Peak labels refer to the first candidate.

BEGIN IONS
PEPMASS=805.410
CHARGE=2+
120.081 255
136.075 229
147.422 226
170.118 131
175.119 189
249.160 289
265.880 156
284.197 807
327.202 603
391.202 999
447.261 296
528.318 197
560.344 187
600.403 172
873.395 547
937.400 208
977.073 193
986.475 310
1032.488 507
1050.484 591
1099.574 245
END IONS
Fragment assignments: 136.075 = Imm-Y, 284.197 = b3, 327.202 = y3-64, 391.202 = y3, 447.261 = b4, 560.344 = b5, 873.395 = y8-64, 937.400 = y8, 1050.484 = y9
Matches:
- GLIYLLDSTQDPM[Oxidation]K: strong, 90%
PTMs: oxidation on M13 | Formula: C71H116N16O24S | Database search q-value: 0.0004 | Source protein: Mitochondrial ribosome-associated GTPase 2 (LOC113508864, A0A7E5X528) | Residues: 279-292 | Protein's organism: Trichoplusia ni | Observed mass: 1608.805 Da

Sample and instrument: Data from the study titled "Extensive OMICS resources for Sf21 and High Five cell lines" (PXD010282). The study's record names Spodoptera frugiperda and Trichoplusia ni. Experimental condition: strain: High Five; material: cells; extract: tryptic peptides, high pH reversed-phase prefractionated; method: MaxQuant Andromeda peak list, HCD FTMS. The digestion used trypsin. Fragments with a clear isotope pattern were recalculated as singly charged ions.